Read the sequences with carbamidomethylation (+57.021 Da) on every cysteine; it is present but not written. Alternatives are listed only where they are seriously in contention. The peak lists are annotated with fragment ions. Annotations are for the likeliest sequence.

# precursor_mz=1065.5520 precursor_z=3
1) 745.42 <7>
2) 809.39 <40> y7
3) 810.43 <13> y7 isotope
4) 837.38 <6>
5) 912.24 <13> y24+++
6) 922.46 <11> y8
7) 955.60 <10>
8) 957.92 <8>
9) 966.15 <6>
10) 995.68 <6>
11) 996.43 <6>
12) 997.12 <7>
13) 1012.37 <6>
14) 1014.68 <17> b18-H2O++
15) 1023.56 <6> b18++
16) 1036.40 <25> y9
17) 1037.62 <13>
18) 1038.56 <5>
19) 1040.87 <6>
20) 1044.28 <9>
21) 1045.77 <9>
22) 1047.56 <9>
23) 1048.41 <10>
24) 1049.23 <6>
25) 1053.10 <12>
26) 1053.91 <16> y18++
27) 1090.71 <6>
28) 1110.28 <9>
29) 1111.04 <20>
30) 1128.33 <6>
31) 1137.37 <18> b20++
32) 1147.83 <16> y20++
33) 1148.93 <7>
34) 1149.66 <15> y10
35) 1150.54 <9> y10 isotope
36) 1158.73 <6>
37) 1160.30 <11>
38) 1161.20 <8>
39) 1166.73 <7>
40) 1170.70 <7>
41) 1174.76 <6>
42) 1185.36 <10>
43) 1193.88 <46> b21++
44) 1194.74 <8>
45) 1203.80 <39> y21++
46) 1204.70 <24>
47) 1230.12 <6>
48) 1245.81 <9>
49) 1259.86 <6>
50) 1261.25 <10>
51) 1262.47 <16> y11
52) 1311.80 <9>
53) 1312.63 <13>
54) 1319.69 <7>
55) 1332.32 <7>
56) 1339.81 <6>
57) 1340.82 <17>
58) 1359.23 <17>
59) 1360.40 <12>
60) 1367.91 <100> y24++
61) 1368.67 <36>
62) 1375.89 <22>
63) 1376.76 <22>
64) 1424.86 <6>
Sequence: ALYLPETLSTEEQLKESIINLPETM(+15.99)TSK (fairly confident, 90%)
Calculated mass: 3193.6316 Da; Share of listed intensity explained: 45%; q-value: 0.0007; Precursor neutral mass: 3193.634 Da; Order not shown by the fragments: A1-L4, P5-T7, S9-T10, E11-S17, P22-K28

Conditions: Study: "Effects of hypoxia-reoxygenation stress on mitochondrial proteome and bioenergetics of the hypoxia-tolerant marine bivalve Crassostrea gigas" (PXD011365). Source species: Magallana gigas. Experimental condition: material: gill mitochondria; extract: phosphoprotein-enriched mitochondrial proteins. The protease here was trypsin. Fragment m/z values are accurate only to about 0.5.